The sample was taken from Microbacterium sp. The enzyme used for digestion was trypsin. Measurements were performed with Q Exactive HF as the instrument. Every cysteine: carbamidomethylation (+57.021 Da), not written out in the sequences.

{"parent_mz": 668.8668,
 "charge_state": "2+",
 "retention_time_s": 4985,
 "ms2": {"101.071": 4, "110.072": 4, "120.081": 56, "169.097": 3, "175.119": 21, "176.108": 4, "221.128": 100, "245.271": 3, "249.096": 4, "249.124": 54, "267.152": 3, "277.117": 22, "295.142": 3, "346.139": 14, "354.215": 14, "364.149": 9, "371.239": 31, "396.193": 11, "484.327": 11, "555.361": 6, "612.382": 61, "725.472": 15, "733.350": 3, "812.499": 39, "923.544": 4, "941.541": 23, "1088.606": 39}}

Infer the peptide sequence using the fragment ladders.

Precursor neutral mass is 1335.719 Da (m/z 668.8668, charge state 2+).

Reading from the C-terminal end, the y series starts at water plus a proton (19.018):
y1 175.119: +156.101 = R
y3 371.239: +196.120 = a gap, perhaps P + V
y4 484.327: +113.088 = L/I
y5 555.361: +71.034 = A
y6 612.382: +57.021 = G
y7 725.472: +113.090 = L/I
y8 812.499: +87.027 = S
y9 941.541: +129.042 = E
y10 1088.606: +147.065 = F
Subtract the last y ion from the whole peptide (MH+): 248.12 = a gap, perhaps F + T

In the b series, reading runs from the N-terminus and begins at a proton (1.007):
b2 249.124: +248.117 = a gap, perhaps F + T
b3 396.193: +147.069 = F

From these steps alone: <248.117>FESLGAL<196.120>R. I and L are not distinguished.

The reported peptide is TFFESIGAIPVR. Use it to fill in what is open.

The gap of 248.117 is TF, calculated 248.116.
The gap of 196.120 is PV, calculated 196.121.
The peptide's calculated mass is 1335.719 Da.

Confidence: 0.99
Marked peaks:
immonium F: 120.081
y1: 175.119
a2: 221.128
b2: 249.124
internal-FF-28: 267.152
internal-FE: 277.117
internal-FF: 295.142
internal-FES-18: 346.139
y3-17: 354.215
internal-FES: 364.149
y3: 371.239
b3: 396.193
y4: 484.327
y5: 555.361
y6: 612.382
y7: 725.472
y8: 812.499
y9: 941.541
y10: 1088.606